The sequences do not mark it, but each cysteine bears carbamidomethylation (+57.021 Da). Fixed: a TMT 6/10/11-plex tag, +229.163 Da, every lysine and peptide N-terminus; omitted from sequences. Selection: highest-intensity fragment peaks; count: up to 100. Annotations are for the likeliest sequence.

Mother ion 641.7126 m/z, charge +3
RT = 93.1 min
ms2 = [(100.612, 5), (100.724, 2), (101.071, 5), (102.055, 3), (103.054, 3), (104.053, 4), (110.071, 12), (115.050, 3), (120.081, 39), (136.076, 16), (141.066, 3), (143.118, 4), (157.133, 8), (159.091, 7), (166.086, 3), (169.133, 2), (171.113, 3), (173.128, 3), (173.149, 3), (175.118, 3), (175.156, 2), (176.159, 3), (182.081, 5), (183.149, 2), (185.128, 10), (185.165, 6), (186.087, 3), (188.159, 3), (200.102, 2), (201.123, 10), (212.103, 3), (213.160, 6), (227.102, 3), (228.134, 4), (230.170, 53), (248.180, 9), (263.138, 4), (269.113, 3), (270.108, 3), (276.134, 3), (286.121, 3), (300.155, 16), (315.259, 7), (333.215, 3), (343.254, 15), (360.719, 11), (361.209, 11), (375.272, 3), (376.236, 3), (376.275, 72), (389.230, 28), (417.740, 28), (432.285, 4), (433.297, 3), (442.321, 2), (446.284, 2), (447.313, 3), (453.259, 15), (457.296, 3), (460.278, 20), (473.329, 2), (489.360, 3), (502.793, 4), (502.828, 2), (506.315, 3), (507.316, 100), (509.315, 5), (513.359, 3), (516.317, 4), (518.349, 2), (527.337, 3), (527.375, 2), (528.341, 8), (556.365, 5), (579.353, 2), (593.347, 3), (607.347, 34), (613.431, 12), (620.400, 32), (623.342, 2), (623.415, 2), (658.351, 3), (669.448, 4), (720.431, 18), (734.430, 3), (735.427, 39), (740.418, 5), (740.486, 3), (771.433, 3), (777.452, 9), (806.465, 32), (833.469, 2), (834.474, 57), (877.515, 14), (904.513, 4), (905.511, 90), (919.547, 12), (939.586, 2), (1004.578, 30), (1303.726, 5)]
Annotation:
104.053 → immonium M
115.050 → internal GG
120.081 → immonium F
143.118 → internal LG-CO
157.133 → internal LA-CO
171.113 → internal LG
185.128 → internal LA
185.165 → internal VL-CO
186.087 → internal GGA
213.160 → internal VL
228.134 → internal LGG
230.170 → intact tag
300.155 → internal LAD
333.215 → a1
361.209 → b1
376.275 → y1
432.285 → a2
460.278 → b2
507.316 → y2
579.353 → a3
593.347 → y10-H2O^2+
607.347 → b3
620.400 → y3
720.431 → b4
735.427 → y4
777.452 → b5
806.465 → y5
834.474 → b6
877.515 → a7
905.511 → b7
919.547 → y6
1004.578 → b8
1303.726 → b11
Peptide candidates:
- MVFLGGAVLADIMK | 99%
Precursor mass error: +1.1 ppm
Bonds covered: 13 of 13
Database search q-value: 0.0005
Protein's organism: Oreochromis niloticus
Cleavage: one end was not made by the enzyme

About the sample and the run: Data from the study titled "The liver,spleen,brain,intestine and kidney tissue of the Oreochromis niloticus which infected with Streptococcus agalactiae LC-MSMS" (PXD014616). This one is from Oreochromis niloticus niloticus. Recorded for this sample: fraction: 10. The digestion used trypsin. For these measurements the instrument was Q Exactive and fragmentation was done by HCD.